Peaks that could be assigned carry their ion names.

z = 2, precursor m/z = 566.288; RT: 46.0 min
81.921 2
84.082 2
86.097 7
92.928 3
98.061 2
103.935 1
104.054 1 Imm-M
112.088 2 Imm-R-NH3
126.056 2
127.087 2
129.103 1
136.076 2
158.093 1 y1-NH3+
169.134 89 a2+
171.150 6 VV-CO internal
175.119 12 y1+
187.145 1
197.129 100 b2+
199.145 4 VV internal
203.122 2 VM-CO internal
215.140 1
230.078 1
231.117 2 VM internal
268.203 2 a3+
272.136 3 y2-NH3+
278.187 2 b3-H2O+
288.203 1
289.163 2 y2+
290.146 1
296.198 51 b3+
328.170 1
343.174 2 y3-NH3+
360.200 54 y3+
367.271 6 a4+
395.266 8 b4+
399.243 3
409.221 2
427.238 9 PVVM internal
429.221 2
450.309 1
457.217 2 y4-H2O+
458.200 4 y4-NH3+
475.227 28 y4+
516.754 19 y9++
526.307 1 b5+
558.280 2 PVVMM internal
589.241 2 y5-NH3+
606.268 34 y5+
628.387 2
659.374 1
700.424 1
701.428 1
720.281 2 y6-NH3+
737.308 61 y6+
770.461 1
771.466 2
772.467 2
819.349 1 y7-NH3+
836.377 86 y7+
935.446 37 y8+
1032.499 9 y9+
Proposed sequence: VPVVMMN[Deamidated]ANR
Match probability: 0.99
PTMs: deamidation on N7
Formula: C47H82N14O14S2
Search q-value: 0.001
Precursor neutral mass: 1130.561 Da

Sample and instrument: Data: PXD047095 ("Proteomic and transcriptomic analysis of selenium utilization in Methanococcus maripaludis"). The sample comes from Methanococcus maripaludis. Sample details: strain: JJ (DSM 2067); genome: CP026606; material: cells; medium: McSe medium. Digest: trypsin. Acquisition details: instrument Q Exactive, fragmentation HCD.